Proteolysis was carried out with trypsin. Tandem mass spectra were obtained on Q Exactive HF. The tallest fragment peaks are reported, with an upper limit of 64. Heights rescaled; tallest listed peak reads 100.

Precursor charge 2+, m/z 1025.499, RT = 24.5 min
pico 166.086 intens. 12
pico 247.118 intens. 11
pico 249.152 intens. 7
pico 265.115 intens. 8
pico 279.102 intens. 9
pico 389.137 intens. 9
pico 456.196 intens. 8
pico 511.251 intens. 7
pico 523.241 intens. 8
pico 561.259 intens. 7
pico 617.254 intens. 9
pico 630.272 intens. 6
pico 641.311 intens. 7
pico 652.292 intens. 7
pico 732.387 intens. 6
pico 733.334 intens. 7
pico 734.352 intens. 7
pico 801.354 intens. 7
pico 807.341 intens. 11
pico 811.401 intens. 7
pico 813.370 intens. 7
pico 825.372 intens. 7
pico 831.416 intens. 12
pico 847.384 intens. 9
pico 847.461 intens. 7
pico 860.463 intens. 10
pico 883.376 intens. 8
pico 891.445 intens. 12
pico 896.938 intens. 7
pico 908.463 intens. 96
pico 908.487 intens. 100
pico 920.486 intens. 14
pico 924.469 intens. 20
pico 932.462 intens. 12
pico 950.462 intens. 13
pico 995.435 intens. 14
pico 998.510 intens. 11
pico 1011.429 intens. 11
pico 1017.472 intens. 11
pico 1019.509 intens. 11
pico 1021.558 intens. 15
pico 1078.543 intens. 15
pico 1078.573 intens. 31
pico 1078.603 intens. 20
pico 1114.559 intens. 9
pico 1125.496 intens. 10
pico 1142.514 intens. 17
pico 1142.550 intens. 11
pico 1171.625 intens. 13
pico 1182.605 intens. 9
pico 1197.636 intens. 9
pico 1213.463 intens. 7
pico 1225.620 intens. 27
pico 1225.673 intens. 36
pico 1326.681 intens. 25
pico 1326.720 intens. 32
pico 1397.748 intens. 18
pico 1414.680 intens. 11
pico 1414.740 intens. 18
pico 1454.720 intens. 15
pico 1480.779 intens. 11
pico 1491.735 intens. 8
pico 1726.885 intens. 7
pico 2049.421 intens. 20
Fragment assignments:
m/z 279.102: b(2)
m/z 641.311: y(5)
m/z 807.341: b(7)-H2O
m/z 811.401: y(7)
m/z 891.445: y(8)-NH3
m/z 908.463: y(8)
m/z 1011.429: b(9)-H2O
m/z 1021.558: y(9)
m/z 1078.573: y(10)
m/z 1125.496: b(10)-NH3
m/z 1142.514: b(10)
m/z 1225.620: y(11)
m/z 1326.681: y(12)
m/z 1397.748: y(13)
Candidate: YDLNM(+15.99)ATFGIPGLSFMTR, probability 99%
PTMs: oxidation on M5 | Backbone bonds with an ion: 9 of 17 | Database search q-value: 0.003 | Neutral mass: 2048.983 Da